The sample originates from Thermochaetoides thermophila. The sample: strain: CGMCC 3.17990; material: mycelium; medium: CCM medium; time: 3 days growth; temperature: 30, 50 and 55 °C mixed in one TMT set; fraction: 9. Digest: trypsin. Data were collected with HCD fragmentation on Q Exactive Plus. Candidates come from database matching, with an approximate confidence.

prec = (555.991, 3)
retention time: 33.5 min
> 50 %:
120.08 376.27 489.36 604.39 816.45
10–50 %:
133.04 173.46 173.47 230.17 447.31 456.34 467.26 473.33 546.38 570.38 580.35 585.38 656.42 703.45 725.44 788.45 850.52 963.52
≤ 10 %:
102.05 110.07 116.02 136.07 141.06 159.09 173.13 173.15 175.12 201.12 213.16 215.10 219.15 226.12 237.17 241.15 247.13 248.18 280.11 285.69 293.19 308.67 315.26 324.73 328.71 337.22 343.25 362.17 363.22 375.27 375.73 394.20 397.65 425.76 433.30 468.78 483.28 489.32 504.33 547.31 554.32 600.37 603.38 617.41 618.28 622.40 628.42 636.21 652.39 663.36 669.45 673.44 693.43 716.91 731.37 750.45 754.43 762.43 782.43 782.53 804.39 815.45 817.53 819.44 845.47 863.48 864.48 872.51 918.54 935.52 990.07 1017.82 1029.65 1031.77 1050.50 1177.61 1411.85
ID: (tmt)-LLEAC(cam)FVDLK(tmt)
Chance of being right: 0.99
Competing matches: none
Molecular formula: C71[13C]8H130N14[15N]2O20S
Intensity explained: 61%
Backbone bonds with an ion: 9 of 9
Protein's organism: Chaetomium thermophilum
Measured neutral mass: 1664.951 Da
Order not fixed by the main ion series: none
What each peak is: y1 = 376.27; y2 = 489.36; y3 = 604.39; y4 = 703.45; y5 = 850.52; y5++ = 425.76; b1 = 343.25; b2 = 456.34; b3 = 585.38; b4 = 656.42; b5 = 816.45; b6 = 963.52; b8 = 1177.61; a1 = 315.26; a4 = 628.42; a5 = 788.45; a6 = 935.52; internal VD = 215.10; internal FVD = 362.17; imm E = 102.05; imm F = 120.08; imm C(cam) = 133.04; tag ion = 230.17